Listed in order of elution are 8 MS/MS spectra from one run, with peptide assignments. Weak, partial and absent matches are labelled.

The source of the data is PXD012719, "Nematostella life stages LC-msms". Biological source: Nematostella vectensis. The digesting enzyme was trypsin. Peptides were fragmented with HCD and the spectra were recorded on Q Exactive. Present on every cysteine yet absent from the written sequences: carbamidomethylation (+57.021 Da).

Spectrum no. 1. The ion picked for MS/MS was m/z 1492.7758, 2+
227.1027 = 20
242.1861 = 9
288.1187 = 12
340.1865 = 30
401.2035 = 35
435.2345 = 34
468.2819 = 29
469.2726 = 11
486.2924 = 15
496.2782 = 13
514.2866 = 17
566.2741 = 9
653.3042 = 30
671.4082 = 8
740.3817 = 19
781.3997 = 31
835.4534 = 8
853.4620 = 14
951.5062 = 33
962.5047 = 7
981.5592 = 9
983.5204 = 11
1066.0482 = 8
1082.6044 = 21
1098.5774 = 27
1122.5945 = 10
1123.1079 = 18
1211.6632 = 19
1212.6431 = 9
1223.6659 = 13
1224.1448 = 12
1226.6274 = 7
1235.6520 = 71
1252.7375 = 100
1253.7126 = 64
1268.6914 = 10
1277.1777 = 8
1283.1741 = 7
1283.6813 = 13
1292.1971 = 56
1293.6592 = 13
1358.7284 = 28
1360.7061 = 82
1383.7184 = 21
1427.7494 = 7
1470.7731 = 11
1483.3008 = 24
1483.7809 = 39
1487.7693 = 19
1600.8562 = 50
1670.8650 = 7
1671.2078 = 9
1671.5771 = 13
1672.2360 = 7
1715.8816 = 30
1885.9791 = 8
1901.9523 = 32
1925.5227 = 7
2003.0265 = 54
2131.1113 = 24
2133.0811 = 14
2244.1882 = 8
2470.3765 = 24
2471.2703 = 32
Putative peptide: LTADLPELKTWDLEFLFGIKSMPYR at M+1, fairly high
Annotated peaks:
m/z 435.2345: y3+
m/z 566.2741: y4+
m/z 653.3042: y5+
m/z 781.3997: y6+
m/z 951.5062: y8+
m/z 1098.5774: y9+
m/z 1211.6632: y10+
m/z 1358.7284: y11+
m/z 1487.7693: y12+
m/z 1600.8562: y13+
m/z 1715.8816: y14+
m/z 1901.9523: y15+
m/z 2003.0265: y16+
m/z 2131.1113: y17+
m/z 1066.0482: y17++
m/z 2244.1882: y18+
m/z 1122.5945: y18++
m/z 1235.6520: y20++
m/z 1292.1971: y21++
m/z 401.2035: b4+
m/z 514.2866: b5+
m/z 740.3817: b7+
m/z 853.4620: b8+
m/z 981.5592: b9+
m/z 1082.6044: b10+
m/z 1268.6914: b11+
m/z 1383.7184: b12+
m/z 1885.9791: b16+
m/z 1226.6274: y20-H2O++
m/z 1283.1741: y21-H2O++
m/z 1283.6813: y21-NH3++
m/z 496.2782: b5-H2O+
m/z 835.4534: b8-H2O+
m/z 486.2924: a5+
m/z 1483.3008: prec-H2O++
m/z 1483.7809: prec-NH3++
m/z 227.1027: internal PE
m/z 242.1861: internal LK
m/z 288.1187: internal TAD
m/z 340.1865: internal LPE
m/z 468.2819: internal PELK

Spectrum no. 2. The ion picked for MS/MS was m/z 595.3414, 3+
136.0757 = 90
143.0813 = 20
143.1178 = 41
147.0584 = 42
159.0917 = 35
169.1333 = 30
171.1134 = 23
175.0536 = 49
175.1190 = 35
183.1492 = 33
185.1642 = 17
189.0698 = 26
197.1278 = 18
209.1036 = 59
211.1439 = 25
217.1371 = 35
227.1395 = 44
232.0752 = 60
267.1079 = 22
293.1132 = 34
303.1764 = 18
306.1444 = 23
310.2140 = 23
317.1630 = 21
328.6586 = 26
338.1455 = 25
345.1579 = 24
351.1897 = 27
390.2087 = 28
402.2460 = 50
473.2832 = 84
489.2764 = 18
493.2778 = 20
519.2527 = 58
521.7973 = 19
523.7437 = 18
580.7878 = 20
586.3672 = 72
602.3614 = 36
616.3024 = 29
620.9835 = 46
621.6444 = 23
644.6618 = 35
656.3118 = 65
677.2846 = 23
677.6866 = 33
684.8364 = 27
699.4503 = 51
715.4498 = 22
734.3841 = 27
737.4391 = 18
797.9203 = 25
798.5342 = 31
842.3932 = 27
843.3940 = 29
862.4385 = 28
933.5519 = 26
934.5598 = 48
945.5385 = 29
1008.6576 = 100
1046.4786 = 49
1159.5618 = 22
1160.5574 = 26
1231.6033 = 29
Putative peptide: (+43.01)-VYEGQGVPIVIIAVAGR, fairly high
Annotated peaks:
m/z 175.1190: y1+
m/z 303.1764: y3+
m/z 402.2460: y4+
m/z 473.2832: y5+
m/z 586.3672: y6+
m/z 699.4503: y7+
m/z 1008.6576: y10+
m/z 143.0813: b1+
m/z 306.1444: b2+
m/z 677.2846: b6+
m/z 310.2140: internal VPI
m/z 136.0757: Imm-Y

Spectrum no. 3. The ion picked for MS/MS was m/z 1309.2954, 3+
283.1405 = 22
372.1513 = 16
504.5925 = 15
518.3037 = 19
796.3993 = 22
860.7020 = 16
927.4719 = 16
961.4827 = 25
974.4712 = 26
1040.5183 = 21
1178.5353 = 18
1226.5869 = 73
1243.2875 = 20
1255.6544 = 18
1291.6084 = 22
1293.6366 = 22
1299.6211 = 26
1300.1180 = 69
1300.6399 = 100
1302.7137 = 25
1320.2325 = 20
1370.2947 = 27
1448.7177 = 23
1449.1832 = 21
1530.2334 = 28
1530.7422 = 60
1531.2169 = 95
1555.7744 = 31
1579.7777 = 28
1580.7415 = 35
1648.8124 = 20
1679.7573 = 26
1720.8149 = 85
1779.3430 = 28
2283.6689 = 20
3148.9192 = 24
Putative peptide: AGEINPNAVYLSDLLYESEYESQIWMLYDTNKR at M+1, medium; alternatively AGEINPNAVYLSDLLYESEYESQ(+0.98)IWMLYDTNKR, very low
The extra dalton could be deamidation or an isotope peak.
Annotated peaks (top candidate):
m/z 518.3037: y4+
m/z 796.3993: y6+
m/z 1040.5183: y8+
m/z 1226.5869: y9+
m/z 1448.7177: y23++
m/z 1530.2334: y24++
m/z 1579.7777: y25++
m/z 1720.8149: y28++
m/z 283.1405: internal PNA
m/z 1530.7422: y24++ isotope

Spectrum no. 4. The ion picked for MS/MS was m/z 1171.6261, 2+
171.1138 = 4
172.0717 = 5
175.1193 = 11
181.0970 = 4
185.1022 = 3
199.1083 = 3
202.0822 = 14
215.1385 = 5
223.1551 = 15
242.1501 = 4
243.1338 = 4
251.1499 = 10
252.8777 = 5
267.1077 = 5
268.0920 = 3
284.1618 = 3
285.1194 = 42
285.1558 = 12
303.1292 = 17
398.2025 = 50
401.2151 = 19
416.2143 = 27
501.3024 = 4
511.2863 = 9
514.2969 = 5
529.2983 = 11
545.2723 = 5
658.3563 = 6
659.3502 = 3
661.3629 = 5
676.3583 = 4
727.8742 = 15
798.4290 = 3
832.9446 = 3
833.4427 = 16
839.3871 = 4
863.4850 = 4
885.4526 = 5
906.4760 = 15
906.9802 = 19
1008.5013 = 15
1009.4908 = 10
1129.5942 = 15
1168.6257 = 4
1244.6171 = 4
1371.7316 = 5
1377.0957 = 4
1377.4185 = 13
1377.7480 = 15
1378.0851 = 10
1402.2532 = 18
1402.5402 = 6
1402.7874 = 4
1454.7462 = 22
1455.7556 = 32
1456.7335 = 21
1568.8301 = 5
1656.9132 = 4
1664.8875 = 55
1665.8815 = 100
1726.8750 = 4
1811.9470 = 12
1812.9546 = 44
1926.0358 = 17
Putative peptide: NSTIIFPLPIDMLSHFLPER at M+2, high
Annotated peaks:
m/z 175.1193: y1+
m/z 401.2151: y3+
m/z 514.2969: y4+
m/z 661.3629: y5+
m/z 798.4290: y6+
m/z 885.4526: y7+
m/z 1129.5942: y9+
m/z 1244.6171: y10+
m/z 1454.7462: y12+
m/z 727.8742: y12++
m/z 1664.8875: y14+
m/z 832.9446: y14++
m/z 1811.9470: y15+
m/z 906.4760: y15++
m/z 202.0822: b2+
m/z 303.1292: b3+
m/z 416.2143: b4+
m/z 529.2983: b5+
m/z 676.3583: b6+
m/z 285.1194: b3-H2O+
m/z 398.2025: b4-H2O+
m/z 511.2863: b5-H2O+
m/z 658.3563: b6-H2O+
m/z 659.3502: b6-NH3+
m/z 501.3024: a5+
m/z 215.1385: internal TI
m/z 833.4427: y14++ isotope
m/z 906.9802: y15++ isotope
m/z 1455.7556: y12+ isotope
m/z 1665.8815: y14+ isotope
m/z 1812.9546: y15+ isotope

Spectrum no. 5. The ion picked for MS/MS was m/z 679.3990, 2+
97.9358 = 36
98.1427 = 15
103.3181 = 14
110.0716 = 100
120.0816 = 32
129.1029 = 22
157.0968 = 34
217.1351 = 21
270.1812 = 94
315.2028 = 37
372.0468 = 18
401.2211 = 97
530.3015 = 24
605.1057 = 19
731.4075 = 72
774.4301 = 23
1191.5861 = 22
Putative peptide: (+43.01)-LIMLLPVGYPAK, low
Annotated peaks:
m/z 315.2028: y3+
m/z 731.4075: y7+
m/z 157.0968: b1+
m/z 270.1812: b2+
m/z 401.2211: b3+
m/z 129.1029: a1+

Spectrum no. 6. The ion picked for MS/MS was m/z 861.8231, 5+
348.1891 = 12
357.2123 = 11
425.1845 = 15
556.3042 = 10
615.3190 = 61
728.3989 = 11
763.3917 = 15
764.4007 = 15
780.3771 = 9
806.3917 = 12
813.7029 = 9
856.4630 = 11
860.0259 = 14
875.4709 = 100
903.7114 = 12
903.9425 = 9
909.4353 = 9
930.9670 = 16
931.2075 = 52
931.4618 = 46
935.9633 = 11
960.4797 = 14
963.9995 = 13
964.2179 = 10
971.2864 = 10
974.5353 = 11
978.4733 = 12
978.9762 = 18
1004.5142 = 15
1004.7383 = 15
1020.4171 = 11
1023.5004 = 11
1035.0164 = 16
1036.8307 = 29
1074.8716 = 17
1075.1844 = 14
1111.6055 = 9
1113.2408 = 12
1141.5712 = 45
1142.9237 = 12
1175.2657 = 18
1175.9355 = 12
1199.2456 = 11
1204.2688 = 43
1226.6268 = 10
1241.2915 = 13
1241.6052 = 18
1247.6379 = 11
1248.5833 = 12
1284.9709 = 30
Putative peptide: SMAYLQSTSLLTQHYLEHMISDLDWLDHVFLPTNQR at M+2, medium; alternatively SMAYLQSTSLLTQ(+0.98)HYLEHMISDLDWLDHVFLPTNQR at M+1, very low; alternatively SMAYLQ(+0.98)STSLLTQHYLEHMISDLDWLDHVFLPTNQR at M+1, very low
The extra dalton could be deamidation or an isotope peak.
Annotated peaks (top candidate):
m/z 615.3190: y5+
m/z 728.3989: y6+
m/z 875.4709: y7+
m/z 974.5353: y8+
m/z 1111.6055: y9+
m/z 556.3042: y9++
m/z 1226.6268: y10+
m/z 763.3917: y12++
m/z 978.4733: y16++
m/z 1035.0164: y17++
m/z 960.4797: y23+++
m/z 1036.8307: y25+++
m/z 348.1891: internal AYL
m/z 978.9762: y16++ isotope

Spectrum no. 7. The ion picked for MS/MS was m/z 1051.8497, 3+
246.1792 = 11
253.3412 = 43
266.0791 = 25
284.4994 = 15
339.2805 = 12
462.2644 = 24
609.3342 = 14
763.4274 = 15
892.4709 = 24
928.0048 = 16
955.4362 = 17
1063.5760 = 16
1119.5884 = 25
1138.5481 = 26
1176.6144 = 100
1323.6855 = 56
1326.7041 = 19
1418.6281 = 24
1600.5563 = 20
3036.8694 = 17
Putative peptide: AVGMVTDDHVIMMLSDIFGGGLESTISSLR at M+2, low
Annotated peaks:
m/z 462.2644: y4+
m/z 763.4274: y7+
m/z 892.4709: y8+
m/z 1119.5884: y11+
m/z 1176.6144: y12+
m/z 1323.6855: y13+
m/z 1138.5481: b11+

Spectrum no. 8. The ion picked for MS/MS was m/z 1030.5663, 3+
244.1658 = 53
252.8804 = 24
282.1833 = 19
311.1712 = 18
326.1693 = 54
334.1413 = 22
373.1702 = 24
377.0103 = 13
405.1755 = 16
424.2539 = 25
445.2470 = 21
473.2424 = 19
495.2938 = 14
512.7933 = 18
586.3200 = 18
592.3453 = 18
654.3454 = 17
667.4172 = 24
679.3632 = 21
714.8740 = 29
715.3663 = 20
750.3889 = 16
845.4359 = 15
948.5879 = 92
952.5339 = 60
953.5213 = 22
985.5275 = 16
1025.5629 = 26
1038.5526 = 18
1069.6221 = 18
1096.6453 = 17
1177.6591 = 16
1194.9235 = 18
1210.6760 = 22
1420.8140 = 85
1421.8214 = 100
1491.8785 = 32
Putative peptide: N(+0.98)GVTPLASIVAFADAAVAPIDFPIAPAAAIPK, medium
Annotated peaks:
m/z 244.1658: y2+
m/z 667.4172: y7+
m/z 948.5879: y10+
m/z 1210.6760: y12+
m/z 1420.8140: y14+
m/z 1491.8785: y15+
m/z 373.1702: b4+
m/z 654.3454: b7+
m/z 953.5213: b10+
m/z 282.1833: internal PLA
m/z 311.1712: internal APAA
m/z 326.1693: internal PID
m/z 334.1413: internal FAD
m/z 405.1755: internal AFAD
m/z 424.2539: internal PAAAI
m/z 473.2424: internal PIDF
m/z 1421.8214: y14+ isotope